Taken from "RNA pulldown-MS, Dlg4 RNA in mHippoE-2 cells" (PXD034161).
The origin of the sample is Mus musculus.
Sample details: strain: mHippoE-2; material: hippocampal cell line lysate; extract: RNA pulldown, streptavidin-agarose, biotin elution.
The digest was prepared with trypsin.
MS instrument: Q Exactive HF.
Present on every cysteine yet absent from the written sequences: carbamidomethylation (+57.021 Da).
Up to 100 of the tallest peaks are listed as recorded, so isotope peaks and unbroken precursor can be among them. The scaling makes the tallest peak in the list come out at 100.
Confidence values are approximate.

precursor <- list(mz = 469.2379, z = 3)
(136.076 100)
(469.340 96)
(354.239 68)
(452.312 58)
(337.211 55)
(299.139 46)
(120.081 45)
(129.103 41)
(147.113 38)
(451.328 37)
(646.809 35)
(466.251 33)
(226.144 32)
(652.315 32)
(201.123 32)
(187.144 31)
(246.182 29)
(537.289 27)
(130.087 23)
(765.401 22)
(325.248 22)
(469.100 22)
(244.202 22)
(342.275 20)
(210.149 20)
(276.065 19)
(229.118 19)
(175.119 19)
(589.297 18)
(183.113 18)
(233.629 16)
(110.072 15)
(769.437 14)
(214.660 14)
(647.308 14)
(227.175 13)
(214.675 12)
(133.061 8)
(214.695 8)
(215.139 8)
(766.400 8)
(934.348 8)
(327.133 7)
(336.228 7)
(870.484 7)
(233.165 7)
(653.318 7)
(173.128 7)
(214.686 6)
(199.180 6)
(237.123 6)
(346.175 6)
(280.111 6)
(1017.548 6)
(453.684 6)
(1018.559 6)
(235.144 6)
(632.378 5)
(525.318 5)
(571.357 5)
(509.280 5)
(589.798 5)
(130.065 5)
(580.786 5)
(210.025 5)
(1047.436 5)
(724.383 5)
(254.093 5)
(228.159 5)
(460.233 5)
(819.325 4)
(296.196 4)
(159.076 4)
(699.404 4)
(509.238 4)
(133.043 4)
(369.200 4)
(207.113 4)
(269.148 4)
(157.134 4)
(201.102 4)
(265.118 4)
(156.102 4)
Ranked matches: {"LDCFTHCLIVK": 0.99}
Modified residues: only the fixed ones; Intensity explained: 27%; Cleavages seen: 10 of 10; Organism: Mus musculus; Residues whose order the peaks leave open: none
Ion assignments: 147.11 y1, 246.18 y2, 632.38 y5, 769.44 y6, 870.48 y7, 1017.55 y8, 509.28 y8^2+, 589.30 y9^2+, 646.81 y10^2+, 229.12 b2, 934.35 b7, 1047.44 b8, 129.10 y1-H2O, 130.09 y1-NH3, 580.79 y9-NH3^2+, 201.12 a2, 110.07 H immonium, 120.08 F immonium, 133.04 C(cam) immonium, 589.80 y9^2+ M+1, 647.31 y10^2+ M+1, 1018.56 y8 M+1